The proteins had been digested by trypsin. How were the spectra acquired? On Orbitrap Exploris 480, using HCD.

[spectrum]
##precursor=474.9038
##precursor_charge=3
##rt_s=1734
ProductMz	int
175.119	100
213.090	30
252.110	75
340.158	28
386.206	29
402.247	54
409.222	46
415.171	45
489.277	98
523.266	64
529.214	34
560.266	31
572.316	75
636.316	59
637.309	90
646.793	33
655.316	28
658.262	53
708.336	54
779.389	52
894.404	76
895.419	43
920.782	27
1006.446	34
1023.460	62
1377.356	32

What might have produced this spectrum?
ITGKEDAANNYAR (99%)

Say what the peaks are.
mz,ion
175.119,y1
409.222,y3
523.266,y4
637.309,y5
646.793,y12-NH3^2
655.316,y12^2
708.336,y6
779.389,y7
894.404,y8
1006.446,y9-NH3
1023.460,y9

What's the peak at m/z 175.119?
The identity of the m/z 175.119 peak is y1: the last residue (R), charge 1+.

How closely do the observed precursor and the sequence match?
The error is -0.2 ppm, given a calculated m/z of 474.9039.